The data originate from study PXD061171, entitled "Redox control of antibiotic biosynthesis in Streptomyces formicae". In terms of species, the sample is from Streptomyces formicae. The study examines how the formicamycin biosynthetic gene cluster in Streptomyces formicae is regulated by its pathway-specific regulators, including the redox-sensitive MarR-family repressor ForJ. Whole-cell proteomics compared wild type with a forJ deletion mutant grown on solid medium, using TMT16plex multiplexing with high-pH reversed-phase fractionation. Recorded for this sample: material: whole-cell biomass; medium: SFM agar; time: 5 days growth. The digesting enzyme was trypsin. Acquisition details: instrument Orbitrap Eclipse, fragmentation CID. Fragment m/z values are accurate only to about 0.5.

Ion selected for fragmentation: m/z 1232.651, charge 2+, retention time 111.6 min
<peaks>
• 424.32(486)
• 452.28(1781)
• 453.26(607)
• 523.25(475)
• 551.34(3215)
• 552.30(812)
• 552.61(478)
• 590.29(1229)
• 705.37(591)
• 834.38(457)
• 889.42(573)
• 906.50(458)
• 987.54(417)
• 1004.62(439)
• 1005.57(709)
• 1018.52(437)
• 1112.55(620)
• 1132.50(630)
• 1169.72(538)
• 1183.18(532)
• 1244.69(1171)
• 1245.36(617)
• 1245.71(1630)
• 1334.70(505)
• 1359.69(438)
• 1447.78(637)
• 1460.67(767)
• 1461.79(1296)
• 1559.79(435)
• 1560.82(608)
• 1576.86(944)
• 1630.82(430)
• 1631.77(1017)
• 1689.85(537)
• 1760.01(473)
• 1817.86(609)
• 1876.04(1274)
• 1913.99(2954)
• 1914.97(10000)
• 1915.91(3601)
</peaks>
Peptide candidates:
- [TMTpro]-FVPGEAVTDLLELADEGASAR, 99%
Mods: a TMTpro tag on the N-terminus | Theoretical neutral mass: 2463.2818 Da | Bonds covered: 11 of 20 | Protein: Regulatory protein (KY5_7601, A0A291QLP7) | Observed mass: 2463.287 Da | Order not fixed by the main ion series: P3-E5, L13-A14, E16-R21
Fragment ions: 424.32 is a(1), 452.28 is b(1), 453.26 is b(1) iso1, 523.25 is a(2), 551.34 is b(2), 552.30 is b(2) iso1, 590.29 is y(6), 834.38 is b(5), 889.42 is y(9), 987.54 is b(7)-17, 1004.62 is b(7), 1018.52 is y(10), 1244.69 is y(12), 1359.69 is y(13), 1460.67 is y(14), 1559.79 is y(15), 1630.82 is y(16), 1760.01 is b(14), 1913.99 is y(19)